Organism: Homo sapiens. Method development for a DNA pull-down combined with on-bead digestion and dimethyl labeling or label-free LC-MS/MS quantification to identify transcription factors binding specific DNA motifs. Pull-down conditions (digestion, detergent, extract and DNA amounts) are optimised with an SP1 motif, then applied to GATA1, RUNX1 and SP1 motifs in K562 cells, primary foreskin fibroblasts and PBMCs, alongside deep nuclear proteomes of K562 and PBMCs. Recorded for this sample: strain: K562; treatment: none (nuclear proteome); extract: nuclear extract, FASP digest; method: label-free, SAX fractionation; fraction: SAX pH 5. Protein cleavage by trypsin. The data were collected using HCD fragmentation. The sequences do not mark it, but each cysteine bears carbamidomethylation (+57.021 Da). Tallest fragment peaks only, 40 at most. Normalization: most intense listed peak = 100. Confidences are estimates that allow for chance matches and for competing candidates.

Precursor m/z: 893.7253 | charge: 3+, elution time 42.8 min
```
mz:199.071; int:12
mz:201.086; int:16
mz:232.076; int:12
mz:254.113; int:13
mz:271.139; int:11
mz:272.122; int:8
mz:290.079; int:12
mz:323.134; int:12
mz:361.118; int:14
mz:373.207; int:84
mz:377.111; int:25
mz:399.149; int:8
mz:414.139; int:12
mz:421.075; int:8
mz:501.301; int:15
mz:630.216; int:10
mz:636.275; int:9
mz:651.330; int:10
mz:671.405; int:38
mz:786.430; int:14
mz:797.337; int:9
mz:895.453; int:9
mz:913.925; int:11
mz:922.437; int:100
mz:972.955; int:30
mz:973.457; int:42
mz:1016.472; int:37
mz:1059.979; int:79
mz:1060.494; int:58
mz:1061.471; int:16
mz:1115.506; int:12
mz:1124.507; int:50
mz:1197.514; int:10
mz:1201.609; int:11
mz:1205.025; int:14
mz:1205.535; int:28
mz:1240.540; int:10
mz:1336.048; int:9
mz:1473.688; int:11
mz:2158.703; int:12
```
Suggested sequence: EAACESSTPSWASDHNYN[Deamidated]AVKPEK - 98%
PTMs: deamidation on N18
Elemental formula: C113H167N31O43S
Matched intensity: 71%
Protein: Death-inducer obliterator 1 (DIDO1, Q9BTC0)
Measured neutral mass: 2678.154 Da
Order taken from the database: E1-A2, P9-W11, A12-Y17, A19-V20, P22-K24
Marked peaks: 373.207 (y(3)) | 501.301 (y(4)) | 671.405 (y(6)) | 786.430 (y(7)) | 1473.688 (y(13)) | 922.437 (y(16)++) | 972.955 (y(17)++) | 1016.472 (y(18)++) | 1059.979 (y(19)++) | 1124.507 (y(20)++) | 201.086 (b(2)) | 272.122 (b(3)) | 913.925 (y(16)-NH3++) | 1115.506 (y(20)-H2O++) | 254.113 (b(3)-H2O) | 414.139 (b(4)-H2O) | 630.216 (b(6)-H2O) | 232.076 (int. AC) | 290.079 (int. CE) | 361.118 (int. ACE) | 377.111 (int. CES) | 973.457 (y(17)++ 13C)